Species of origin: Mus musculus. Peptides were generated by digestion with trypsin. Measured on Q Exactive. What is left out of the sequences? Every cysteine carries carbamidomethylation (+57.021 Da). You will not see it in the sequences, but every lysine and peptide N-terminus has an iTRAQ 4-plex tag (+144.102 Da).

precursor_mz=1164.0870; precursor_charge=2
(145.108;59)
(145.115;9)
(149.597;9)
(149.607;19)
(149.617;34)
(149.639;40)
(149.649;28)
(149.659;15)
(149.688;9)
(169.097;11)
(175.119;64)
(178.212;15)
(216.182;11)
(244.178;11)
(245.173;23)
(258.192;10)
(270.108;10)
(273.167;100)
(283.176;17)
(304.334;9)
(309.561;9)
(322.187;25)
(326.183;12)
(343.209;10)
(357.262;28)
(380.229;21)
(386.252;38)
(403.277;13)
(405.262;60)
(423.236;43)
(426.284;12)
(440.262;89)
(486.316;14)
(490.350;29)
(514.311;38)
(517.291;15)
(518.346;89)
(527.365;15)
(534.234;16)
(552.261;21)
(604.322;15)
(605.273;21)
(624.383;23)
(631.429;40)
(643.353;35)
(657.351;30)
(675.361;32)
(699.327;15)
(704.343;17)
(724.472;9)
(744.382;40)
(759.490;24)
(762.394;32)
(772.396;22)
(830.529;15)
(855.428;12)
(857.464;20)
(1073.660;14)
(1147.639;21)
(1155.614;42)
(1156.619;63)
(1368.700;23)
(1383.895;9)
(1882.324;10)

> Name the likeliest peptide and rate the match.
QLQEETSPDGIMTEALPPAR
Estimated confidence: secure, 99%
Also possible: none in contention

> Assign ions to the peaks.
m/z 145.108: intact tag
m/z 175.119: y1
m/z 245.173: a1
m/z 270.108: internal PDG
m/z 273.167: b1
m/z 326.183: y3-NH3
m/z 343.209: y3
m/z 386.252: b2
m/z 423.236: y4-NH3
m/z 440.262: y4
m/z 486.316: a3
m/z 514.311: b3
m/z 624.383: y6
m/z 643.353: b4
m/z 772.396: b5
m/z 855.428: b6-H2O
m/z 1155.614: y11

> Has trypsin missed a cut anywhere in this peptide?
There are none.